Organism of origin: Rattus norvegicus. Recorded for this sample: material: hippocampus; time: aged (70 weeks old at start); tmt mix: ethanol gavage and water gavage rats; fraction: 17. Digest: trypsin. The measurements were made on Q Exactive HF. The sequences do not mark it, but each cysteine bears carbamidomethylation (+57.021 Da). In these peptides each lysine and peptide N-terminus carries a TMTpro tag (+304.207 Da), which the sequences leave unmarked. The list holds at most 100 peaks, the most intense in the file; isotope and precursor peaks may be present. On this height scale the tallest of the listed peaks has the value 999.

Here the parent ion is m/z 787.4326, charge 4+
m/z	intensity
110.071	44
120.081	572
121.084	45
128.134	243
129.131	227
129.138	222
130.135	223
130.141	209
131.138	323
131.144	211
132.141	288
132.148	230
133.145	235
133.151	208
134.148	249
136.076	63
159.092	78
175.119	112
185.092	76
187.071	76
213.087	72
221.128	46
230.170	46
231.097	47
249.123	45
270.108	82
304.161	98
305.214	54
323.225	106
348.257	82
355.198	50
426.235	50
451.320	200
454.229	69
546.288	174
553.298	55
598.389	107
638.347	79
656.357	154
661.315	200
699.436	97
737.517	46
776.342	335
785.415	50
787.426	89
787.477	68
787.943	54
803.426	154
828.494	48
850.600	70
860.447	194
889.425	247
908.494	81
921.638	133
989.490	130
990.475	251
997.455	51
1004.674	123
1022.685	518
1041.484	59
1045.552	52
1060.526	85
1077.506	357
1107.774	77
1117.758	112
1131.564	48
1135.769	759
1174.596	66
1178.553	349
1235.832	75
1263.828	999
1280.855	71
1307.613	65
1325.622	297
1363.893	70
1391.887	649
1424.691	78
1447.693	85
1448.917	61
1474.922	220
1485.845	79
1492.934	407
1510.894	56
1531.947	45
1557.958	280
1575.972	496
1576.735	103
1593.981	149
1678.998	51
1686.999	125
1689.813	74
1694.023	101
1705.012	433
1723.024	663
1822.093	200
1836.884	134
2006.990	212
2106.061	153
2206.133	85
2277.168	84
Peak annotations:
175.119	y1 +R
304.161	y2 +E
546.288	y4 +LE
661.315	y5 +D
776.342	y6 +D
889.425	y7 +L
990.475	y8 +T
1077.506	y9 +S
1178.553	y10 +T
1325.622	y11 +F
1424.691	y12 +V
737.517	b1 +K
850.600	b2 +I
921.638	b3 +A
1022.685	b4 +T
1135.769	b5 +I
1263.828	b6 +Q
1391.887	b7 +Q
1492.934	b8 +T
1593.981	b9 +T
1723.024	b10 +E
1822.093	b11 +V
1307.613	y11-H2O
1004.674	b4-H2O
1117.758	b5-H2O
1474.922	b8-H2O
1575.972	b9-H2O
1705.012	b10-H2O
1107.774	a5
1235.832	a6
1363.893	a7
213.087	int(TE-H2O)
221.128	int(FT-CO)
231.097	int(TE)
249.123	int(FT)
120.081	immonium F
305.214	whole tag
128.134	reporter
129.131	reporter
129.138	reporter
130.135	reporter
130.141	reporter
131.138	reporter
131.144	reporter
132.141	reporter
132.148	reporter
133.145	reporter
133.151	reporter
134.148	reporter
121.084	immonium F M+1
Candidate: KIATIQQTTEVFTSTLDDLEER (prob. 99%)
Monoisotopic mass: 3145.7004 Da
Matched intensity: 73%
Source protein: Gamma-aminobutyric acid type B receptor subunit 1 (Gabbr1, Q9Z0U4)
Location: 307-328
Neutral mass: 3145.701 Da
Order not fixed by the main ion series: L19-E20